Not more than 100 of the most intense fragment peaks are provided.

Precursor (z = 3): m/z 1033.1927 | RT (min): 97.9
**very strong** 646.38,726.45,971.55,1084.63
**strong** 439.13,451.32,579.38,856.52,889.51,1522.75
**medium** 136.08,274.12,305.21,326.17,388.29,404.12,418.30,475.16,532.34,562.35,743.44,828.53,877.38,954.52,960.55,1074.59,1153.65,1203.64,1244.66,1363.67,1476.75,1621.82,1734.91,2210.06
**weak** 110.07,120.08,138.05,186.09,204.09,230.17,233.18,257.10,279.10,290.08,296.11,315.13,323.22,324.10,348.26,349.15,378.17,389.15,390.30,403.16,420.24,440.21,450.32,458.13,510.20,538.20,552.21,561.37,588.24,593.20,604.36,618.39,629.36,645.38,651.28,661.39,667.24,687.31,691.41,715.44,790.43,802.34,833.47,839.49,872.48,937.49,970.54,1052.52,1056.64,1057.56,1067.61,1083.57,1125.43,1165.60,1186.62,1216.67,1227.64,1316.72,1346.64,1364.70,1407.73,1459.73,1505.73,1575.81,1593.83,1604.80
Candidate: [+304.2071]-LNNPLDIC[+57.0215]YDVLC[+57.0215]ENAYFQK[+304.2071]
Confidence: high, 99%
Molecular formula: C126[13C]14H215N29[15N]4O41S2 | Calculated monoisotopic mass: 3096.5546 Da | Precursor error: +0.5 ppm | Cleavages seen: 19 of 19
Fragment matches: 971.55 [b6], 1084.63 [b7], 646.38 [b3], 726.45 [y3], 451.32 [y1], 889.51 [y4], 856.52 [b5], 579.38 [y2], 439.13 [int(C[+57.0215]YD)], 1522.75 [b10], 954.52 [b6-NH3], 1363.67 [y8], 1244.66 [b8], 1621.82 [b11], 326.17 [int(PLD)], 743.44 [b4], 960.55 [y5], 1074.59 [y6], 136.08 [imm(Y)], 532.34 [b2], 475.16 [int(C[+57.0215]ENA)], 418.30 [b1], 562.35 [y2-NH3], 1476.75 [y9], 274.12 [int(IC[+57.0215])], 305.21 [cleaved tag], 1203.64 [y7], 828.53 [a5], 1734.91 [b12], 404.12 [int(C[+57.0215]EN)], 1505.73 [b10-NH3], 552.21 [int(DIC[+57.0215]Y)], 1346.64 [y8-NH3], 290.08 [int(C[+57.0215]E)], 1186.62 [y7-NH3], 1407.73 [b9], 324.10 [int(C[+57.0215]Y)], 120.08 [imm(F)], 538.20 [int(C[+57.0215]YDV)], 618.39 [a3], 296.11 [int(C[+57.0215]Y-CO)], 315.13 [int(ENA)], 389.15 [int(DIC[+57.0215])], 1067.61 [b7-NH3], 629.36 [b3-NH3], 1056.64 [a7], 390.30 [a1], 378.17 [int(YDV)], 561.37 [y2-H2O], 1459.73 [y9-NH3], 279.10 [int(YD)], 1216.67 [a8], 1057.56 [y6-NH3], 349.15 [int(NAY)], 872.48 [y4-NH3], 839.49 [b5-NH3], 715.44 [a4], 186.09 [int(NA)], 1227.64 [b8-NH3], 1593.83 [a11], 440.21 [int(NPLD)], 1604.80 [b11-NH3], 403.16 [int(LC[+57.0215]E)], 1575.81 [y10]

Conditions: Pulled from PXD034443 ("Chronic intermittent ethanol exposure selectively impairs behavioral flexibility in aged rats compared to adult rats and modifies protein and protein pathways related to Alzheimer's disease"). Source organism: Rattus norvegicus. Sample details: material: hippocampus; time: aged (70 weeks old at start); tmt mix: ethanol gavage and water gavage rats; fraction: 6. Proteolytic enzyme: trypsin. What were the spectra measured on? Q Exactive HF.